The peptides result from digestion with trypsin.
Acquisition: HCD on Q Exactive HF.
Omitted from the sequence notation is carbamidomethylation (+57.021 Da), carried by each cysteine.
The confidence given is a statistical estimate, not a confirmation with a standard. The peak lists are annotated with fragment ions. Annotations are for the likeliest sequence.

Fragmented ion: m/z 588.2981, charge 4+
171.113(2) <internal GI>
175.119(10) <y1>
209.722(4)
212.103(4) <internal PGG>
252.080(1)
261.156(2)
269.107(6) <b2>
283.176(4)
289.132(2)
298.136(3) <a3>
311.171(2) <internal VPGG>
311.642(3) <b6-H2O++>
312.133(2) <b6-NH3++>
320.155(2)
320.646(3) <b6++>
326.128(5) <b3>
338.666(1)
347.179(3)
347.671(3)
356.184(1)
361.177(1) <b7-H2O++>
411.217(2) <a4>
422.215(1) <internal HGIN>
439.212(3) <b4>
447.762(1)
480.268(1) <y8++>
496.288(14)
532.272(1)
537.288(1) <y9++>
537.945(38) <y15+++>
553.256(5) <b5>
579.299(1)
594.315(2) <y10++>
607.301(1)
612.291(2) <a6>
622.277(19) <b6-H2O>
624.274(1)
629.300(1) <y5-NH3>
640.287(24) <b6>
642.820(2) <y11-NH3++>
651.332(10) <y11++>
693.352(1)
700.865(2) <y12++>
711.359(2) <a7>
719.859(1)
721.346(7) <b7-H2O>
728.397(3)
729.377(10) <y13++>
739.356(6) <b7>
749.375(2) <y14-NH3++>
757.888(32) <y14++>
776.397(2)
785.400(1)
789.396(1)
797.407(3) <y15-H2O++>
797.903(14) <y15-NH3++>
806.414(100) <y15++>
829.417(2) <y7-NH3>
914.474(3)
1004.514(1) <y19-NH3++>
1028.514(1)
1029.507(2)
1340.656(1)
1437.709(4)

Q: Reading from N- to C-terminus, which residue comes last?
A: The residue is arginine (R).

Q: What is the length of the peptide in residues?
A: The peptide is 22 residues long.

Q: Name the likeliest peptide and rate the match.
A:
1. MHGINSVPGGVNNNLSIAERDR	99%

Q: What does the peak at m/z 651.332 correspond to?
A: The identity of the m/z 651.332 peak is y11++: the last 11 residues (NNNLSIAERDR), charge 2+.

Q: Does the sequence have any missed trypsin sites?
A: Missed cleavages: 1; C-terminal to R20.

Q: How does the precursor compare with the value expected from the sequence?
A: m/z (calc) = 588.2975; error = +1.1 ppm.